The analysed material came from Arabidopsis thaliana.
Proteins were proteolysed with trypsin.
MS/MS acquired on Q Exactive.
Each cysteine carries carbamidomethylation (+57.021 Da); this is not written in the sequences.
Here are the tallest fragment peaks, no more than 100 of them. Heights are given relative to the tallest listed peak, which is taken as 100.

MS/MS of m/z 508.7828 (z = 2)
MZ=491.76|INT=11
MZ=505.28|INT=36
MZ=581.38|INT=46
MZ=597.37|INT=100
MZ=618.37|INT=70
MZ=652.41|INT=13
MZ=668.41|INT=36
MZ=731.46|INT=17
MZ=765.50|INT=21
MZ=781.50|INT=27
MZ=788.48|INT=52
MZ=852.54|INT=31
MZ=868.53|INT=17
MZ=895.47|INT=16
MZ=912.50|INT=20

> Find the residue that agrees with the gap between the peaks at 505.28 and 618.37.
The match is leucine or isoleucine (L/I): gap 113.09, residue mass 113.08.

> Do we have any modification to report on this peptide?
No modifications to list.

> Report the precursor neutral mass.
M = (m/z − 1.00728) × 2 = 1015.551 Da.

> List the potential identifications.
#1 NNGLLNMLK, probability 99%

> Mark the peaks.
505.28 = y4, 618.37 = y5, 731.46 = y6, 788.48 = y7